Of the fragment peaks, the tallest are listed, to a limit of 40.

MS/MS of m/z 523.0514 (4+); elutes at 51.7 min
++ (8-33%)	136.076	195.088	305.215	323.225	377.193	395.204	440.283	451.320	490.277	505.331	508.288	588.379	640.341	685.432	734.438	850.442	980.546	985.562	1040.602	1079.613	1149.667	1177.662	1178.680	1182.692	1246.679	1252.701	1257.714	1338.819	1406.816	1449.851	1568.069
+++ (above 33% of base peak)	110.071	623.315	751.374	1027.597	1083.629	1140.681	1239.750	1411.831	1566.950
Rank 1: HGLSLDQVVLHRPGEK(+304.21) (secure)
Modified residues: a TMTpro tag on K16
Share of listed intensity explained: 57%
Bonds covered: 10 of 15
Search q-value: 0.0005
Species: Rattus norvegicus
Observed mass: 2088.176 Da
Order not shown by the fragments: H1-G2, L3-S4, H11-R12, P13-E15
Identified fragments:
451.32 → y1
734.44 → y4
1027.60 → y6
1140.68 → y7
1239.75 → y8
1338.82 → y9
195.09 → b2
395.20 → b4
508.29 → b5
623.32 → b6
751.37 → b7
850.44 → b8
1449.85 → y10-NH3
377.19 → b4-H2O
490.28 → b5-H2O
110.07 → imm H
305.22 → whole tag

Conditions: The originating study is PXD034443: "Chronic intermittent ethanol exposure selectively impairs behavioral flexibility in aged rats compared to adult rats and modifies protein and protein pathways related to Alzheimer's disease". The biological source of the sample is Rattus norvegicus. Conditions of this sample: material: hippocampus; time: young adult (8 weeks old at start); tmt mix: ethanol gavage and water gavage rats; fraction: 1. Proteins were subjected to digestion with trypsin. Recorded on Q Exactive HF.